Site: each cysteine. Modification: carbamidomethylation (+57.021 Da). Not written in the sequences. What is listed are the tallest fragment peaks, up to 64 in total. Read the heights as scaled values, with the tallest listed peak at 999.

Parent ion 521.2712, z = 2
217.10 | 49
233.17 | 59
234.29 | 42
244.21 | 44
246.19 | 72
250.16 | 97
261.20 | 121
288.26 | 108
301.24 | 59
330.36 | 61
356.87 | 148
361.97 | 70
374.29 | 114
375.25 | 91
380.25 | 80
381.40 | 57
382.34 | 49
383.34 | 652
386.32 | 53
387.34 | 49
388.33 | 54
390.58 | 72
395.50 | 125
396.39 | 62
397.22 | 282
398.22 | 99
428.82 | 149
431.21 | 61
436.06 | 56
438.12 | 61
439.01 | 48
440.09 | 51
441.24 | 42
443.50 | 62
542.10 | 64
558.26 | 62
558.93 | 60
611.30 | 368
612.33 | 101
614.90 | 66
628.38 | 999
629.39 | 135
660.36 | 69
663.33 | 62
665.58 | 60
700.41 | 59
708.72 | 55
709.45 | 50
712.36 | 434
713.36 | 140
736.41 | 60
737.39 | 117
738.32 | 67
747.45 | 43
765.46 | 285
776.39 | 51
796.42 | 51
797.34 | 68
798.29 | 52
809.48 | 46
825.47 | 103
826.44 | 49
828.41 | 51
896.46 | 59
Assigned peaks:
ion	m/z
b2	217.10
y2	246.19
y6²⁺	356.87
y3	383.34
b4	431.21
y5	611.30
y5 M+1	612.33
y6	712.36
y6 M+1	713.36
b7	796.42
y7	825.47
y7 M+1	826.44
ID: TDLTEVHAR (prob. 0.95)
PTMs: none
Chemical formula: C43H72N14O16
Backbone bonds with an ion: 5 of 8
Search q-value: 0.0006
Species: Bdellovibrio bacteriovorus
Precursor neutral mass: 1040.528 Da
Residues whose order the peaks leave open: T1-D2, E5-V6, A8-R9

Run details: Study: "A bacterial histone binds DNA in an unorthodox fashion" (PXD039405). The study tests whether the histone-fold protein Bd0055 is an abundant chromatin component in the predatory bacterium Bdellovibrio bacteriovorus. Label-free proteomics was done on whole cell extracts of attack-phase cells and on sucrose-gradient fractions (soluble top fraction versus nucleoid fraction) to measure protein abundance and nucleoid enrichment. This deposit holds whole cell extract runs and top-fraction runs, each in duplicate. Experimental condition: organism: Bdellovibrio bacteriovorus; material: cells; extract: sucrose gradient top fraction (soluble cytosolic proteins); method: LTQ Orbitrap Velos, CID, 120 min stepped gradient. The protease used was trypsin. Spectra were acquired by CID fragmentation. Fragments were measured at unit resolution, so match them within 0.5 m/z.